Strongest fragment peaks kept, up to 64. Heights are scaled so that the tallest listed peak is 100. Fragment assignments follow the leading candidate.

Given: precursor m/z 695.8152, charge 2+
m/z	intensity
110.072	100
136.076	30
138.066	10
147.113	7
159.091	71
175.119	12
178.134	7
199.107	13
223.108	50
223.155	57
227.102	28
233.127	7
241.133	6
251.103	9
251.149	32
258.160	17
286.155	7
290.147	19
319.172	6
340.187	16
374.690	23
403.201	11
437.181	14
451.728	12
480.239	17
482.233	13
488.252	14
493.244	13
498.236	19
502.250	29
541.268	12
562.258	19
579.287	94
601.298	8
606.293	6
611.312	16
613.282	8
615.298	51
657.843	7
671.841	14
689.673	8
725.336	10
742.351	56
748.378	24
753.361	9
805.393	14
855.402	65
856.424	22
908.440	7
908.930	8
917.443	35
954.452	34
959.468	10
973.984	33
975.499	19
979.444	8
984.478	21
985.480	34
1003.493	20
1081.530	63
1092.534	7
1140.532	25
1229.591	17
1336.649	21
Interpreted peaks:
y_1 +K 147.113
y_5 613.282
y_8 +VNQ 954.452
y_9 +W 1140.532
b_2 +SY 251.103
b_3 +W 437.181
y_9-NH3^2+ 562.258
a_2 223.108
immonium Y 136.076
immonium W 159.091
Rank 1: SYWVNQDSTYK
Chance of being right: 0.40
Alternatives: n/a
Observed mass: 1389.616 Da

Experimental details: Proteins were cut into peptides with trypsin. Which fragmentation method? HCD.